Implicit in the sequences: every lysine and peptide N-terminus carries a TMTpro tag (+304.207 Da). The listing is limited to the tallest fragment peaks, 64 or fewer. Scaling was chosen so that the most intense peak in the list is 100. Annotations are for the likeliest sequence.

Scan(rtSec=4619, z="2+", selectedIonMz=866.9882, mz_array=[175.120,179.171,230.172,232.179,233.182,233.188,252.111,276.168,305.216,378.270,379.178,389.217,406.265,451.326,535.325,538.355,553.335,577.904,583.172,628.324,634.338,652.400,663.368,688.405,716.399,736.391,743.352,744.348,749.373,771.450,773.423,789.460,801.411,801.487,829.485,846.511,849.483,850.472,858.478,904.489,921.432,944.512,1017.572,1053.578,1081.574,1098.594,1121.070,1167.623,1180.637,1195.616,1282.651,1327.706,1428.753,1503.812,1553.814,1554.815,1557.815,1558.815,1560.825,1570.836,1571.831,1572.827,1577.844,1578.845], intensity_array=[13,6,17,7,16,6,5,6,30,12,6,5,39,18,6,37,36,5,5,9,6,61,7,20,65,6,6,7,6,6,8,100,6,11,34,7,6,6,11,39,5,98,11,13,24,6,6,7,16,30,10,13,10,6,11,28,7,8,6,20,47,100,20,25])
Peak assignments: {"451.33": "y1", "538.36": "y2", "652.40": "y3", "789.46": "y4", "904.49": "y5", "1017.57": "y6", "1180.64": "y7", "1327.71": "y8", "406.27": "b1", "553.34": "b2", "716.40": "b3", "829.49": "b4", "944.51": "b5", "1081.57": "b6", "1195.62": "b7", "1282.65": "b8", "771.45": "y4-H2O", "535.33": "b2-H2O", "378.27": "a1", "688.41": "a3", "801.49": "a4", "1053.58": "a6", "1167.62": "a7", "858.48": "precursor-NH3++", "252.11": "internal HN", "305.22": "whole tag"}
Candidate: TFYIDHNSK 0.99
Monoisotopic mass: 1731.9441 Da
Precursor mass error: +10.2 ppm
Bonds covered: 8 of 8
Protein: E3 ubiquitin-protein ligase NEDD4-like (Nedd4l, Q8CFI0)
Residues: 593-601
Protein's organism: Mus musculus
Observed mass: 1731.962 Da
Order not fixed by the main ion series: none

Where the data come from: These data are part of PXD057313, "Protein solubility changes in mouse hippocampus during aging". Taxonomy: Mus musculus. Experimental condition: run type: fraction series; material: hippocampus; fraction: 9. Protein digestion was performed with trypsin. Instrument = Orbitrap Exploris 480; fragmentation = HCD.